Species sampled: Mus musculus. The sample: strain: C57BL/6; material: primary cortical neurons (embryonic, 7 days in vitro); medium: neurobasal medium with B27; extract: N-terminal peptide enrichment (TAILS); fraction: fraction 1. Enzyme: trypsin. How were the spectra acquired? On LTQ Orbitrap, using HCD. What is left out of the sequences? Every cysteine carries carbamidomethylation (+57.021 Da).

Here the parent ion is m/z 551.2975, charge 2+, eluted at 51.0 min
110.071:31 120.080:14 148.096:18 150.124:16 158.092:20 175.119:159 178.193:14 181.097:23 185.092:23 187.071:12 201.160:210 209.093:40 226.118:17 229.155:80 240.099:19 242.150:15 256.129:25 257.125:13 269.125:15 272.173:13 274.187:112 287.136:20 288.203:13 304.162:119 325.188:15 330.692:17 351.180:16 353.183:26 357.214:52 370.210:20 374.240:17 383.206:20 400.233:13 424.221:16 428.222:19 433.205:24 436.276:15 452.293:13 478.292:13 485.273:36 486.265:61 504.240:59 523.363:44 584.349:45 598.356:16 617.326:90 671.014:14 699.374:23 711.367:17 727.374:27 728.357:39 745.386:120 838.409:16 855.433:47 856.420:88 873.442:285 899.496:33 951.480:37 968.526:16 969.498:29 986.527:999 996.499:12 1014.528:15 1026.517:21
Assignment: (+28.03)-SLQQLAEER (confidence 90%)
Modifications: dimethylation on the N-terminus | Elemental formula: C46H80N14O17 | Calculated monoisotopic mass: 1100.5826 Da | Source protein: Spectrin alpha chain, non-erythrocytic 1 (Sptan1, P16546) | Protein positions: 1217-1225 | Species: Mus musculus | Neutral mass: 1100.580 Da | Order not shown by the fragments: none
Assignments:
110.071 31 n/a
120.080 14 n/a
148.096 18 n/a
150.124 16 n/a
158.092 20 y1-NH3
175.119 159 y1
178.193 14 n/a
181.097 23 n/a
185.092 23 n/a
187.071 12 n/a
201.160 210 a2
209.093 40 n/a
226.118 17 n/a
229.155 80 b2
240.099 19 n/a
242.150 15 int. LQ
256.129 25 n/a
257.125 13 int. QQ
269.125 15 n/a
272.173 13 n/a
274.187 112 n/a
287.136 20 y2-NH3
288.203 13 n/a
304.162 119 y2
325.188 15 n/a
330.692 17 n/a
351.180 16 n/a
353.183 26 n/a
357.214 52 b3
370.210 20 int. LQQ
374.240 17 n/a
383.206 20 n/a
400.233 13 n/a
424.221 16 n/a
428.222 19 y7-H2O²⁺
433.205 24 y3
436.276 15 n/a
452.293 13 n/a
478.292 13 n/a
485.273 36 b4
486.265 61 n/a
504.240 59 y4
523.363 44 n/a
584.349 45 n/a
598.356 16 b5
617.326 90 y5
671.014 14 n/a
699.374 23 n/a
711.367 17 n/a
727.374 27 y6-H2O
728.357 39 y6-NH3
745.386 120 y6
838.409 16 n/a
855.433 47 y7-H2O
856.420 88 y7-NH3
873.442 285 y7
899.496 33 n/a
951.480 37 n/a
968.526 16 n/a
969.498 29 y8-NH3
986.527 999 y8
996.499 12 n/a
1014.528 15 n/a
1026.517 21 n/a